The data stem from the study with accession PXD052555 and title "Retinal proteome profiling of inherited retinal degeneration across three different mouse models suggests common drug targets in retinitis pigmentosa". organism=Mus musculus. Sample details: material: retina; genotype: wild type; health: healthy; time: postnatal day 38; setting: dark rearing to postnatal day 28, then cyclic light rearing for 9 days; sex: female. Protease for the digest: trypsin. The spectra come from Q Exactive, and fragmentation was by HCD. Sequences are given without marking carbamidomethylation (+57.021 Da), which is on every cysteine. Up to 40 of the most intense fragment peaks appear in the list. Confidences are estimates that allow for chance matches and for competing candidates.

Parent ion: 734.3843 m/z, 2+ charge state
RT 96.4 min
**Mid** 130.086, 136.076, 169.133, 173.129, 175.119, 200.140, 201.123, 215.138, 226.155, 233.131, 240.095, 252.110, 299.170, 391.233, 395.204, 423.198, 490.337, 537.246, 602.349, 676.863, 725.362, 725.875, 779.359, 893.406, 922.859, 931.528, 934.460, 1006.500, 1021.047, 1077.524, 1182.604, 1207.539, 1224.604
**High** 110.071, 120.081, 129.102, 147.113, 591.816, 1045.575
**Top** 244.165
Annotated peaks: y_1 +K at 147.11 | y_2 +P at 244.17 | y_3 +F at 391.23 | y_8 at 931.53 | y_9 +N at 1045.58 | y_10 +H at 1182.60 | y_10 2+ at 591.82 | y_12 2+ +GI at 676.86 | b_4 at 423.20 | b_5 +N at 537.25 | b_7 +LE at 779.36 | b_8 +N at 893.41 | b_9 +I at 1006.50 | b_10 +A at 1077.52 | b_11 +F at 1224.60 | y_1-H2O at 129.10 | y_1-NH3 at 130.09 | y_2-H2O at 226.16 | a_4 at 395.20 | precursor-NH3 2+ at 725.88 | internal HN at 252.11 | internal NIA at 299.17 | immonium H at 110.07 | immonium F at 120.08
Leading candidate: DGIHNLENIAFPK - 99%
Mods: none; Chemical formula: C66H102N18O20; Precursor error: +1.5 ppm; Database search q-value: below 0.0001; Protein's organism: Mus musculus